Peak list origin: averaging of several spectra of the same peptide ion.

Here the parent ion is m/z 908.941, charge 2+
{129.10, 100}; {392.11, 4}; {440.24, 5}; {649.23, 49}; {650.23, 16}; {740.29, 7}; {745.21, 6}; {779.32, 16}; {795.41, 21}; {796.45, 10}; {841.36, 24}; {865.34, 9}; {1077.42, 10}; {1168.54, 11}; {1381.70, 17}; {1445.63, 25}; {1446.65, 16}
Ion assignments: y(1)-18 at 129.10 | y(5) at 649.23 | y(5) isotope at 650.23 | b(8) at 740.29 | y(10) at 1077.42 | b(13) at 1168.54 | y(14) at 1445.63 | y(14) isotope at 1446.65
Best candidate: DGAKPATVANGSVPEM[Oxidation]EK
Confidence: weak, 60%
Competing matches: none

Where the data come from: The biological material was derived from Zea mays. The fragmentation method was HCD. Low-resolution MS/MS; allow 0.5 m/z on fragment masses.